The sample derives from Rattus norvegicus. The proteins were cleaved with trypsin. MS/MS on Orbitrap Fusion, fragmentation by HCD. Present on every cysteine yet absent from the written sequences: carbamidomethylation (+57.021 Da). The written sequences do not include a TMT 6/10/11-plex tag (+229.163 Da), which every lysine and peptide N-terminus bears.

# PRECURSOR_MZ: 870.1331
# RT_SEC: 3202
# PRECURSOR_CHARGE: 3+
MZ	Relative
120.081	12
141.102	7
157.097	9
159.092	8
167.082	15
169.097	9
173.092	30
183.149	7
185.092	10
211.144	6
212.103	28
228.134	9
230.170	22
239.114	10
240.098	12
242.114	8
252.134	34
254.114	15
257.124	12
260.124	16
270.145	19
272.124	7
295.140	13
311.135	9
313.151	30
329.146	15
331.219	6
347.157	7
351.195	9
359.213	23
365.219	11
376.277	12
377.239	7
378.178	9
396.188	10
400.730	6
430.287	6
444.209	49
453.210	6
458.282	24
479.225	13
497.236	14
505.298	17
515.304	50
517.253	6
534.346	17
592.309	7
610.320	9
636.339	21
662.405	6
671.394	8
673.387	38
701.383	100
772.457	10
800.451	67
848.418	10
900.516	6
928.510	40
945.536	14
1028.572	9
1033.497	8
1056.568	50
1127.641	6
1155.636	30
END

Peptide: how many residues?
23 amino acid residues.

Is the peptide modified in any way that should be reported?
No, none.

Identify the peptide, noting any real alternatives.
EVGWVQQVPNTTTLPATLPSSGP
Match confidence: 99%

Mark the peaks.
b4 (701.383) | b5 (800.451) | b7 (1056.568) | b3 (515.304) | y5 (444.209) | b6 (928.510) | a4 (673.387) | int. PAT-H2O (252.134) | b8 (1155.636) | y2 (173.092) | int. PNT (313.151) | int. PN (212.103) | b2 (458.282) | b1 (359.213) | cleaved tag (230.170) | int. PAT (270.145) | y3 (260.124) | int. PS-H2O (167.082) | int. PSS-H2O (254.114) | y4-H2O (329.146) | int. PNT-H2O (295.140) | int. QQ (257.124) | int. PS (185.092) | a5 (772.457) | int. VQ (228.134) | a7 (1028.572) | int. VG (157.097) | int. PA (169.097) | y3-H2O (242.114) | imm(W) (159.092) | y4 (347.157) | int. PSS (272.124) | int. LP-CO (183.149) | int. PA-CO (141.102) | a6 (900.516) | a2 (430.287) | int. LP (211.144) | a1 (331.219) | a8 (1127.641)

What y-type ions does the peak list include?
y2, y3, y4 and y5.

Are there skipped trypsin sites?
Zero missed sites.